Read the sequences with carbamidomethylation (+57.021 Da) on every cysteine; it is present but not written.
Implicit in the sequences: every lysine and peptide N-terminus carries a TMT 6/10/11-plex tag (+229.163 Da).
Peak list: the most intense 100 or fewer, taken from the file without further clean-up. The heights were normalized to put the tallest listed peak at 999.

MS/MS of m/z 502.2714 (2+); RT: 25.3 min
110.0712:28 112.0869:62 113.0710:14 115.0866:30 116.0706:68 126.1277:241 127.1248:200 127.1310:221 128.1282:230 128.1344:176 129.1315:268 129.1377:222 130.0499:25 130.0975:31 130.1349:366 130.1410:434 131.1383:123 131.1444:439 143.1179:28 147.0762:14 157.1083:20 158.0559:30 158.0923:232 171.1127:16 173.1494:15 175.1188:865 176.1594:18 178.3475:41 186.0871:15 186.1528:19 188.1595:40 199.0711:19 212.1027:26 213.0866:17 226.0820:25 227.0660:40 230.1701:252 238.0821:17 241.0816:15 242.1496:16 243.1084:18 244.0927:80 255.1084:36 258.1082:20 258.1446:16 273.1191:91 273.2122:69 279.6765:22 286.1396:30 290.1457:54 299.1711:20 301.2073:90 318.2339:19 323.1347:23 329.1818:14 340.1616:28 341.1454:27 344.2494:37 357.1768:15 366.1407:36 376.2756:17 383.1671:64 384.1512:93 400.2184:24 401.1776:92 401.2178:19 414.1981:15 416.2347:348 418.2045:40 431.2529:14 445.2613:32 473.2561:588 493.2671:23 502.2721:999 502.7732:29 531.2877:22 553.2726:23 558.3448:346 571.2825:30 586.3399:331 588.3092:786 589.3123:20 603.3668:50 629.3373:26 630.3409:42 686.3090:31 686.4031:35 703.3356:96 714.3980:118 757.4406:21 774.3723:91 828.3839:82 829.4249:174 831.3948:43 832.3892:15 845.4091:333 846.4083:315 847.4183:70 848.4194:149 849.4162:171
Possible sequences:
1) ADGIQDR - very high, 99%
Modified residues: only the fixed ones
Calculated monoisotopic mass: 1002.5297 Da
Intensity explained: 78%
Cleavages seen: 6 of 6
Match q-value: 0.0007
Neutral mass: 1002.528 Da
Peak assignments: 112.0869: immonium R-NH3, 126.1277: tag reporter, 127.1248: tag reporter, 127.1310: tag reporter, 128.1282: tag reporter, 128.1344: tag reporter, 129.1315: tag reporter, 129.1377: tag reporter, 130.1349: tag reporter, 130.1410: tag reporter, 131.1383: tag reporter, 131.1444: tag reporter, 143.1179: internal GI-CO, 157.1083: y1-H2O, 158.0923: y1-NH3, 171.1127: internal GI, 175.1188: y1, 230.1701: whole tag, 242.1496: internal IQ, 244.0927: internal QD, 273.1191: y2-NH3, 273.2122: a1, 286.1396: internal DGI, 290.1457: y2, 299.1711: internal GIQ, 301.2073: b1, 357.1768: internal IQD, 401.1776: y3-NH3, 414.1981: internal DGIQ, 416.2347: b2, 418.2045: y3, 445.2613: a3, 473.2561: b3, 493.2671: parent-H2O^2+, 502.2721: parent^2+, 502.7732: parent^2+ isotope, 531.2877: y4, 558.3448: a4, 571.2825: y5-NH3, 586.3399: b4, 588.3092: y5, 589.3123: y5 isotope, 686.3090: y6-NH3, 686.4031: a5, 703.3356: y6, 714.3980: b5, 829.4249: b6

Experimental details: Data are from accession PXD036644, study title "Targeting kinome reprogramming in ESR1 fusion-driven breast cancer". The study covers Homo sapiens and Mus musculus. Sample conditions: material: patient-derived xenograft tumor; clinical group: ER-positive breast cancer; fraction: 05. Digestion: trypsin. Measured on LTQ Orbitrap (HCD).